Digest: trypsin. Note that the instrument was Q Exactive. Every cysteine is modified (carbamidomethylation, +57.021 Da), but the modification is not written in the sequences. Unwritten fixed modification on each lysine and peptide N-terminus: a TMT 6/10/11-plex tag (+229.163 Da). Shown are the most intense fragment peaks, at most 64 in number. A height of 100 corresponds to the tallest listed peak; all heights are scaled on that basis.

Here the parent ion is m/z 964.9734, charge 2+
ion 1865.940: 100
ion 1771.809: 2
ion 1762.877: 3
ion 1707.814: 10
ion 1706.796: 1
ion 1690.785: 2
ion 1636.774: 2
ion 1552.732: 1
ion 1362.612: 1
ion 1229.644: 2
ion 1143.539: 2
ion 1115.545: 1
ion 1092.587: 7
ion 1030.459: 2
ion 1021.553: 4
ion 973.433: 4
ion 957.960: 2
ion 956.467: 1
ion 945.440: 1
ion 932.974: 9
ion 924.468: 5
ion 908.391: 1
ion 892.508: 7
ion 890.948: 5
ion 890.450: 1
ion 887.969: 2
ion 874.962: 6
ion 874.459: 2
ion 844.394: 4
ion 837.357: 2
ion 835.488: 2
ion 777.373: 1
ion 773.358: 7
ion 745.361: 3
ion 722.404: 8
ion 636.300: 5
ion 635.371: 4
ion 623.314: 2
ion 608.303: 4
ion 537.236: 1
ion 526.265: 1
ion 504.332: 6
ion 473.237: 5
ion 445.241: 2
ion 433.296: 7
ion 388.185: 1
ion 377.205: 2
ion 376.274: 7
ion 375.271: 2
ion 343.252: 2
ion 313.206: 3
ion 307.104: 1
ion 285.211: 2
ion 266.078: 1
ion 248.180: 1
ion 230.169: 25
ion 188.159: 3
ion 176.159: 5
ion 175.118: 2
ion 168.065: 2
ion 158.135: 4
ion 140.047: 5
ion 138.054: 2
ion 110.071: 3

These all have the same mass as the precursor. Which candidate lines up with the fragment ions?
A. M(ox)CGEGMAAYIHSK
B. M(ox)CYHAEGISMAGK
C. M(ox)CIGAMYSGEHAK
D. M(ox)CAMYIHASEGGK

Option B. Compare the matched b and y ions: 4 for A, 15 for B, 4 for C and 5 for D.

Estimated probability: 99%
Explained peaks: 376.27 y1, 433.30 y2, 504.33 y3, 635.37 y4, 722.40 y5, 835.49 y6, 892.51 y7, 1021.55 y8, 1092.59 y9, 1229.64 y10, 1552.73 y12, 377.21 b1, 537.24 b2, 837.36 b4, 908.39 b5, 473.24 b2-CH4SO, 636.30 b3-CH4SO, 773.36 b4-CH4SO, 844.39 b5-CH4SO, 973.43 b6-CH4SO, 1030.46 b7-CH4SO, 1143.54 b8-CH4SO, 932.97 precursor-CH4SO^2+, 956.47 precursor-NH3^2+, 110.07 imm. H, 230.17 whole tag